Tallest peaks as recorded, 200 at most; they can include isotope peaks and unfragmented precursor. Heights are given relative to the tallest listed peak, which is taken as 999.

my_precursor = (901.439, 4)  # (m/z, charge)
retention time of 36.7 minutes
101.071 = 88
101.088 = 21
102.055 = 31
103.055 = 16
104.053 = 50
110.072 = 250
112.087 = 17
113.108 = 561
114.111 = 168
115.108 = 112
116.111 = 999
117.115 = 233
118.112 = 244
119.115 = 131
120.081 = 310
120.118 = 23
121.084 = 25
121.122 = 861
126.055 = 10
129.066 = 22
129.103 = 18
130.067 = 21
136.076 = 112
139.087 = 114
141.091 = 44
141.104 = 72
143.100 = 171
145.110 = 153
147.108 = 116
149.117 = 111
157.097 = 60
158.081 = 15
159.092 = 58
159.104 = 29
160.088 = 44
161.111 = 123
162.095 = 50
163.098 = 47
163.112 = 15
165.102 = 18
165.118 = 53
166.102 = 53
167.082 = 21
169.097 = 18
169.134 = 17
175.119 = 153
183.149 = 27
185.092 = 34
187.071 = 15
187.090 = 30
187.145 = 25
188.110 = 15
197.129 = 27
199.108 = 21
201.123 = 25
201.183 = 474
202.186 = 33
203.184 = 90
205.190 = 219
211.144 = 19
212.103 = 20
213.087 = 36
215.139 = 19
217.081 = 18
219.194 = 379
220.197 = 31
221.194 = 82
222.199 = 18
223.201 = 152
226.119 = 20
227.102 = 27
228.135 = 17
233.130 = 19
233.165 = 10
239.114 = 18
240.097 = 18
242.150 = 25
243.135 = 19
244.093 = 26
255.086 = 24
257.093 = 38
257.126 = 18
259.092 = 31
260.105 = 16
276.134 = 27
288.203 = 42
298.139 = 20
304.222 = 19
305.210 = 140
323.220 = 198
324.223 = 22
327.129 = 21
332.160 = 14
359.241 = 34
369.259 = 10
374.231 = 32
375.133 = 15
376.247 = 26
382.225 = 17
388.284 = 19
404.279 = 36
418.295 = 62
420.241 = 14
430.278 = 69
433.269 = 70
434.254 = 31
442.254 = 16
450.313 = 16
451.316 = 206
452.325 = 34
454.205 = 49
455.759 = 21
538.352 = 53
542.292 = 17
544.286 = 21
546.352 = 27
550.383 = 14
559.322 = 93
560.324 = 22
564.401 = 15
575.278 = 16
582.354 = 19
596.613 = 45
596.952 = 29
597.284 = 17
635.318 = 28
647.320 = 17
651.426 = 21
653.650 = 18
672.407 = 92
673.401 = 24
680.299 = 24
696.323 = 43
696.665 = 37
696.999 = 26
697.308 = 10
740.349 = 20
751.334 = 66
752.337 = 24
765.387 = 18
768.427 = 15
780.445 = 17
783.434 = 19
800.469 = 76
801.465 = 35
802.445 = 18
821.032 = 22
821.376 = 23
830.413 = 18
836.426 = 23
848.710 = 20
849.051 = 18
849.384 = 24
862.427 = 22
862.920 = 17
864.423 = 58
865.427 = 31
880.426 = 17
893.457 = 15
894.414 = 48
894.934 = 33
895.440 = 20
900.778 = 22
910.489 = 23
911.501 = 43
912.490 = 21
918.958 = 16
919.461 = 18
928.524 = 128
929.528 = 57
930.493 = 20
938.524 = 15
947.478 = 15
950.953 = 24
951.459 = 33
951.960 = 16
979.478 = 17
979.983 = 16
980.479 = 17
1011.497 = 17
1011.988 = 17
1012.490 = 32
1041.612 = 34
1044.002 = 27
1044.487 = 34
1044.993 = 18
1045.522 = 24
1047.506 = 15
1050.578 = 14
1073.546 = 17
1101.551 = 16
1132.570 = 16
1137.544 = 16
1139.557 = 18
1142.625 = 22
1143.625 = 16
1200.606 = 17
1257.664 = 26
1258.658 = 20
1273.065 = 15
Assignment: (+304.21)-QIAEM(+15.99)EDRHNNEIGEMQDTIQQLEAALR
Confidence: near certain
Cleavages seen: 20 of 27; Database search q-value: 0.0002; Taxon: Acanthochromis polyacanthus; Measured neutral mass: 3601.727 Da
Interpreted peaks: 101.07 is immonium Q; 102.06 is immonium E; 104.05 is immonium M; 110.07 is immonium H; 112.09 is immonium R-NH3; 113.11 is tag reporter; 114.11 is tag reporter; 115.11 is tag reporter; 116.11 is tag reporter; 117.12 is tag reporter; 118.11 is tag reporter; 119.12 is tag reporter; 120.12 is tag reporter; 121.12 is tag reporter; 175.12 is y1; 288.20 is y2; 305.21 is tag ion; 359.24 is y3; 375.13 is internal MQD; 430.28 is y4; 433.27 is b1; 455.76 is y8-H2O²⁺; 542.29 is y5-NH3; 546.35 is b2; 559.32 is y5; 560.32 is y5 M+1; 596.61 is b12³⁺; 596.95 is b12³⁺ M+1; 597.28 is b12³⁺ M+2; 647.32 is b8²⁺; 672.41 is y6; 696.32 is b15³⁺; 783.43 is y7-NH3; 800.47 is y7; 821.03 is b18³⁺; 893.46 is b5; 894.41 is b12²⁺; 911.50 is y8-NH3; 928.52 is y8; 929.53 is y8 M+1; 950.95 is b13²⁺; 951.46 is b13²⁺ M+1; 951.96 is b13²⁺ M+2; 979.48 is b14²⁺; 979.98 is b14²⁺ M+1; 980.48 is b14²⁺ M+2; 1041.61 is y9; 1044.00 is b15²⁺; 1073.55 is b7-CH4SO; 1137.54 is b7; 1257.66 is y11; 1258.66 is y11 M+1; 1273.07 is b19-NH3²⁺

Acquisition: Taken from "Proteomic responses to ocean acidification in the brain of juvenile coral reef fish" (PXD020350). Derived from Acanthochromis polyacanthus. Sample details: material: whole brain; time: juvenile, 5 weeks old; extract: protein, tryptic peptides, SCX fractionated; mixed channels: control and elevated CO2 (short-term, long-term, inter-generational) for sensitive and tolerant parental phenotypes. The protease here was trypsin. Instrument = Q Exactive HF.